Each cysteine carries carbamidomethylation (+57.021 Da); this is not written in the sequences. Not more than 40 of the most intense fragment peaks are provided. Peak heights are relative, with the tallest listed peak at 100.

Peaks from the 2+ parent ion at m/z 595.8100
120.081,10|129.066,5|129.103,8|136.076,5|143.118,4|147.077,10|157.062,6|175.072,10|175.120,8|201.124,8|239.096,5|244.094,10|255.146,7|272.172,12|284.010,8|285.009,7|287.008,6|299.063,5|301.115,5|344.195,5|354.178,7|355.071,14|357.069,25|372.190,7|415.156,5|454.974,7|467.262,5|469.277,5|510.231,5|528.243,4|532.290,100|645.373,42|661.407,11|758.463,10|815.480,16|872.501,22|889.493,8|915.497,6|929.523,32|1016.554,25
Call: SSSGGGLLPYPR
Certainty: 0.90
Other contenders: none found
Modified residues: none; Elemental formula: C52H83N15O17; Theoretical neutral mass: 1189.6091 Da; Precursor mass error: -3.1 ppm; Matched intensity: 66%; Protein match: Zinc finger C3H1 domain-containing protein (ZFC3H1, O60293); Organism: Homo sapiens; Measured neutral mass: 1189.605 Da; Residues whose order the peaks leave open: P9-Y10
Labelled peaks:
136.076 Y immonium
147.077 a2
157.062 b2-H2O
175.072 b2
175.120 y1
244.094 b3-H2O
255.146 y2-NH3
272.172 y2
301.115 b4-H2O
415.156 b6-H2O
528.243 b7-H2O
532.290 y4
645.373 y5
758.463 y6
815.480 y7
872.501 y8
929.523 y9
1016.554 y10

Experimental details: Source organism: Homo sapiens. Fragmented using HCD.